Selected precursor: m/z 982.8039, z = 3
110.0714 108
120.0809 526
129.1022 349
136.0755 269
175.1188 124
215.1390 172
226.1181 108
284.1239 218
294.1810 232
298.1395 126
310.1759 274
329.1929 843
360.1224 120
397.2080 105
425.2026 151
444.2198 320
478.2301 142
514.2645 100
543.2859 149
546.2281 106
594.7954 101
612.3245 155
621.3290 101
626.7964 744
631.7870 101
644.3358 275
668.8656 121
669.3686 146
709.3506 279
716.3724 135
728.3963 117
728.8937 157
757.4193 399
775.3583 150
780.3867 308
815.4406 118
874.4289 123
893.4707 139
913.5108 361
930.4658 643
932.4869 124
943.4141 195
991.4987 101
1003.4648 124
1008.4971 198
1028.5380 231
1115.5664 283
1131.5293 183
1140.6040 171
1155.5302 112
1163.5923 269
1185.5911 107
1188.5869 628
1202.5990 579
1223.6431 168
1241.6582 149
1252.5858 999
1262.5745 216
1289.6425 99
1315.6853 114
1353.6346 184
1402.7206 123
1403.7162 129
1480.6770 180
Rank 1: DKFSPAEVEQMFALTPM[Oxidation]DLAGNIDYK, firm
Elemental formula: C131H200N30O43S2
Matched intensity: 49%
Neutral mass: 2945.390 Da
Termini: one end was not made by the enzyme
Residues the ladder does not order: D1-S4, P5-E7, F12-A13, G21-I23, Y25-K26
Peak assignments:
310.1759: y2 +YK
425.2026: y3 +D
709.3506: y6 +GNI
780.3867: y7 +A
893.4707: y8 +L
1008.4971: y9 +D
1155.5302: y10 +M[Oxidation]
1252.5858: y11 +P
626.7964: y11^2
1353.6346: y12 +T
478.2301: b4
775.3583: b7 +PAE
874.4289: b8 +V
1003.4648: b9 +E
1131.5293: b10 +Q
1262.5745: b11 +M
631.7870: b11^2
1480.6770: b13 +FA
129.1022: y1-H2O
1188.5869: y11-CH4SO
594.7954: y11-CH4SO^2
1289.6425: y12-CH4SO
1402.7206: y13-CH4SO
226.1181: b2-H2O
298.1395: internal PAE
360.1224: internal PM[Oxidation]D
397.2080: internal PAEV
120.0809: immonium F
136.0755: immonium Y
1403.7162: y13-CH4SO iso1

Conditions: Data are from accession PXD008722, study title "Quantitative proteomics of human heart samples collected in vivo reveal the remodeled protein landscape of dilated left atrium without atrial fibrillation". Organism: Homo sapiens. The sample: material: right atrium biopsy; clinical group: mitral valve regurgitation; fraction: 4. Enzyme used for proteolysis: trypsin. Note that the data were acquired on Q Exactive with HCD fragmentation.